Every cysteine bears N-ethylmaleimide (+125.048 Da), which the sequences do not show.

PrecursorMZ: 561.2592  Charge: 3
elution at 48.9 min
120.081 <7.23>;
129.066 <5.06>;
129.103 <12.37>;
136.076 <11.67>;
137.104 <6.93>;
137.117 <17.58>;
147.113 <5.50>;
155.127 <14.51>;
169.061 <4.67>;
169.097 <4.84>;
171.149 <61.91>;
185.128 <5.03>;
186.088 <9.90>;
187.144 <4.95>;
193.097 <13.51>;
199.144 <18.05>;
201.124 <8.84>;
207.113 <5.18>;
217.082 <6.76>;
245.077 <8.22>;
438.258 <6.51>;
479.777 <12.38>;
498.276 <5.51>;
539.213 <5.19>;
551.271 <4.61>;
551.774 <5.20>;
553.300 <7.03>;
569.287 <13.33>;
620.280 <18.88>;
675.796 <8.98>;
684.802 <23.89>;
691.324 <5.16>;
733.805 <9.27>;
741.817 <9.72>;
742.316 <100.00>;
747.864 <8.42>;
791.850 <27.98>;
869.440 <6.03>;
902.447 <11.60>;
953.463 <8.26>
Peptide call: VVDEGNDQFR(+10.01)CEK(+8.01) (0.99)
Formula: C57[13C]12H106N14[15N]6O26S | Theoretical neutral mass: 1680.7533 Da | Precursor mass error: +1.5 ppm | Matched intensity: 62% | From protein: Replication protein A 70 kDa DNA-binding subunit (RPA1, Q24492) | Protein positions: 473-485
Identified fragments:
- immonium F, 120.081
- y1-H2O, 137.117
- y1, 155.127
- a2, 171.149
- b2, 199.144
- internal-DE-CO, 217.082
- internal-DE, 245.077
- y9++, 620.280
- y10-H2O++, 675.796
- y10++, 684.802
- y11-NH3++, 733.805
- y11++, 742.316
- y12++, 791.850
- y6, 953.463

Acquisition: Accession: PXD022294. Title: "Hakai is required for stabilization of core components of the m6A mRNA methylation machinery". Sample organism: Drosophila melanogaster. Recorded for this sample: strain: S2R+; material: cells; silac mix: Hakai knockdown (heavy) vs lacZ control knockdown (light), forward. Proteins were cut into peptides with trypsin. Instrument: Q Exactive Plus (fragmentation by HCD).